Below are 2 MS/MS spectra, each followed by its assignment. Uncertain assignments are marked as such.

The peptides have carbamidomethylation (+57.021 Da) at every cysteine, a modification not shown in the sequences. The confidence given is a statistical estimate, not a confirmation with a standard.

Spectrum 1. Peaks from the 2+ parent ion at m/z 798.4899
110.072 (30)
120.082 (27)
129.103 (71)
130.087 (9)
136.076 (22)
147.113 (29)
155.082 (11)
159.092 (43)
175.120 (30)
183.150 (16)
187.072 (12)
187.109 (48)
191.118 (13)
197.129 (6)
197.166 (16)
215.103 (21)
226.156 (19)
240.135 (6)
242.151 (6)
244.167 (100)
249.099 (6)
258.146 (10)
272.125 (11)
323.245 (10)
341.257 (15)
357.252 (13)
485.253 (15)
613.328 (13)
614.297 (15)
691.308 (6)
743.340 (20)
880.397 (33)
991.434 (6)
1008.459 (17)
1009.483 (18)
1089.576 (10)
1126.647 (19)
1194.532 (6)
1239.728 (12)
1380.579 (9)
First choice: KVLIQTK(fo)ATDILPK - low, 40%
Ions assigned: 129.103 is y(1)-H2O | 130.087 is y(1)-NH3 | 147.113 is y(1) | 226.156 is y(2)-H2O | 244.167 is y(2) | 323.245 is b(3)-H2O | 341.257 is b(3) | 357.252 is y(3) | 1126.647 is b(10) | 1239.728 is b(11)

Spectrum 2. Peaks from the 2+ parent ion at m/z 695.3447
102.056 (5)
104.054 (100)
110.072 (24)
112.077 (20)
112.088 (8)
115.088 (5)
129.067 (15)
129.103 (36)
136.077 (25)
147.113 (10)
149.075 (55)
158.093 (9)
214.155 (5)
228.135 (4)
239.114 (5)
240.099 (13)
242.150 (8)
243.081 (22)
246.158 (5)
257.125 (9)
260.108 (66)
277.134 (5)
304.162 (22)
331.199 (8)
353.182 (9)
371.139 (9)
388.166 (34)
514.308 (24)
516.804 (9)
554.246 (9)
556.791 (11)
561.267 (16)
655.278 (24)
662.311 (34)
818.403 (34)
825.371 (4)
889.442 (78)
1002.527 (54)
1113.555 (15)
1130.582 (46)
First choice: MQQLAK(fo)TQEER - high, 90%
Ions assigned: 102.056 is imm(E) | 104.054 is imm(M) | 112.088 is imm(R-NH3) | 158.093 is y(1)-NH3 | 214.155 is int. QL-CO | 228.135 is int. AK(fo) | 242.150 is int. QL | 243.081 is b(2)-NH3 | 257.125 is int. QQ | 260.108 is b(2) | 304.162 is y(2) | 371.139 is b(3)-NH3 | 388.166 is b(3) | 556.791 is y(9)-H2O^2+ | 561.267 is y(4) | 662.311 is y(5) | 818.403 is y(6) | 889.442 is y(7) | 1002.527 is y(8) | 1113.555 is y(9)-NH3 | 1130.582 is y(9)

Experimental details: The sample under study is from Homo sapiens. Sample conditions: strain: HEK293T; material: mitochondrial lysate pull-down; treatment: bait: TRAP1 ΔStrap (hyperactive ATPase). Protease used: trypsin. Setup: Q Exactive, HCD.